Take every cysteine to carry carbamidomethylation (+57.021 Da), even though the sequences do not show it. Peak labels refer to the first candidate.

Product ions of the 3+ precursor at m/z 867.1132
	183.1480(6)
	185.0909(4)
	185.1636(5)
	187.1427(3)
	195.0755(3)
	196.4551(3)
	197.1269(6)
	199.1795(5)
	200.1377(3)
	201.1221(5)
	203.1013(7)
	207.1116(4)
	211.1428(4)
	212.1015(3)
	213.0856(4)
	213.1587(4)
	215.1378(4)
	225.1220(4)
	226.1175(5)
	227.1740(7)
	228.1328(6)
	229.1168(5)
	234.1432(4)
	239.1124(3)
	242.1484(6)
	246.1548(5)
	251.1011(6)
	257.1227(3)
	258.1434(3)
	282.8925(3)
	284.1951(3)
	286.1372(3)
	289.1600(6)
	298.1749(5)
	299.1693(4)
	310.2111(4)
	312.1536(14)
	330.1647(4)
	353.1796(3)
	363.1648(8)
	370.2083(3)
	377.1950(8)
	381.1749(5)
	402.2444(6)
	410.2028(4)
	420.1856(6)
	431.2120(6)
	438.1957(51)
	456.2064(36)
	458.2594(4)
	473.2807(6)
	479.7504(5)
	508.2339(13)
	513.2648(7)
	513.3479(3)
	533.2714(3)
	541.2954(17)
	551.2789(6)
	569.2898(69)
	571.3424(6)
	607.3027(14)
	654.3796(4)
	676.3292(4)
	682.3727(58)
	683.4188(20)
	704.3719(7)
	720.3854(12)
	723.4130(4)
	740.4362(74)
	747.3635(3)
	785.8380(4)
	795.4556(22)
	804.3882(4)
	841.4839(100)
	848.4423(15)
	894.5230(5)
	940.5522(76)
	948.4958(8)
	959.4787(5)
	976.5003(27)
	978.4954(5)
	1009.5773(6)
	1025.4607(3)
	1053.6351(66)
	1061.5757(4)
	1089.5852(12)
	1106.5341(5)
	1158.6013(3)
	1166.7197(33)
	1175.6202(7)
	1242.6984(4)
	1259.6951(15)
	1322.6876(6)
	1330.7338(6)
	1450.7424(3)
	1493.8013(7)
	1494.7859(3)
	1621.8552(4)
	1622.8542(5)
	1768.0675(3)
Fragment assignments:
185.0909	b2-H2O
203.1013	b2
246.1548	y2
298.1749	b3-H2O
377.1950	y3
431.2120	b4
508.2339	y4
607.3027	y5
720.3854	y6
848.4423	y7
959.4787	y8-NH3
976.5003	y8
1089.5852	y9
1106.5341	b10
1259.6951	y11
1330.7338	y12
1493.8013	y13
1621.8552	y14
1622.8542	y14 iso1
Assignment: TTLDYPSTVQYAGLIQQLVMMAR (confidence 99%)
Mass error: -0.3 ppm
Share of listed intensity explained: 16%
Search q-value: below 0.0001
From protein: Dynein light chain roadblock (DYNLRB1, A0A671W266)
Residues: 32-54
Organism: Sparus aurata
Measured neutral mass: 2598.318 Da
Order not shown by the fragments: L3-D4, Y5-V9, G13-L14, A22-R23

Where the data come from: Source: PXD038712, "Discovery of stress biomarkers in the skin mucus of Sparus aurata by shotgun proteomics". Sample organism: Sparus aurata. Recorded for this sample: material: skin mucus; treatment: hypoxia. Protein digestion was performed with trypsin. MS instrument: Q Exactive.